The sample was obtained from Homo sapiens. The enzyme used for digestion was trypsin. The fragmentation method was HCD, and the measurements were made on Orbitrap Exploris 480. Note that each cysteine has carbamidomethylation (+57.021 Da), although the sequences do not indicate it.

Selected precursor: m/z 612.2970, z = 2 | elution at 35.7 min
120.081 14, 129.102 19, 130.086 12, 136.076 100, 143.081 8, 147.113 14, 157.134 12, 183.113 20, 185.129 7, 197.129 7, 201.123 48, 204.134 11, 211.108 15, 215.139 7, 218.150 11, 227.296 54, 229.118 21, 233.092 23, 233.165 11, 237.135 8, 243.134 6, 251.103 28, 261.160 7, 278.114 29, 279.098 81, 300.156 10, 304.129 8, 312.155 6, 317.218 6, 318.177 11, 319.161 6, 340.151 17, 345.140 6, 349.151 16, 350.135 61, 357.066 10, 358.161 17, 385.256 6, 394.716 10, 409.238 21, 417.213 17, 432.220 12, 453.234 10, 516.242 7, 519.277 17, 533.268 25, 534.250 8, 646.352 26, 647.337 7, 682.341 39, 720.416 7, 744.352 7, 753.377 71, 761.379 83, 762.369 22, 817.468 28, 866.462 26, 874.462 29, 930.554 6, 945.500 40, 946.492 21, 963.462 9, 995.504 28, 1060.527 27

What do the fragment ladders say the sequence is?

Charge 2+ and m/z 612.2970 put the neutral mass of the precursor at 1222.579 Da.

y series (read from the C-terminus; start 19.018, water plus a proton):
y1 147.113: +128.095 = K
y2 204.134: +57.021 = G
y3 318.177: +114.043 = N
y4 432.220: +114.043 = N
y5 533.268: +101.048 = T
y6 646.352: +113.084 = L/I
y7 761.379: +115.027 = D
y8 874.462: +113.083 = L/I
y9 945.500: +71.038 = A
y10 1060.527: +115.027 = a mass that would fit D
Subtract the last y ion from the whole peptide (MH+): 163.06 = Y

We read the b series from the N-terminus, starting from a proton (1.007):
b2 279.098: +278.091 = tentatively D + Y, or F + M, or M + M(+15.99), order unknown
b3 350.135: +71.037 = A

These steps get as far as Y[115.027]ALDLTNNGK, leaving the gaps open. Any L could be I.

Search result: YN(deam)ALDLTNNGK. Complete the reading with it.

- N(deam): calculated 115.027, observed 115.027
Peptide mass: 1222.583 Da (calculated).

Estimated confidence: 99%
Annotated peaks: 129.102 y1-H2O; 130.086 y1-NH3; 136.076 immonium Y; 147.113 y1; 157.134 int(AL-CO); 185.129 int(AL); 197.129 int(LT-H2O); 201.123 int(LD-CO); 204.134 y2; 215.139 int(LT); 229.118 int(LD); 251.103 a2; 279.098 b2; 300.156 int(N(deam)AL); 318.177 y3; 350.135 b3; 432.220 y4; 516.242 y5-NH3; 533.268 y5; 646.352 y6; 744.352 y7-NH3; 761.379 y7; 874.462 y8; 945.500 y9; 1060.527 y10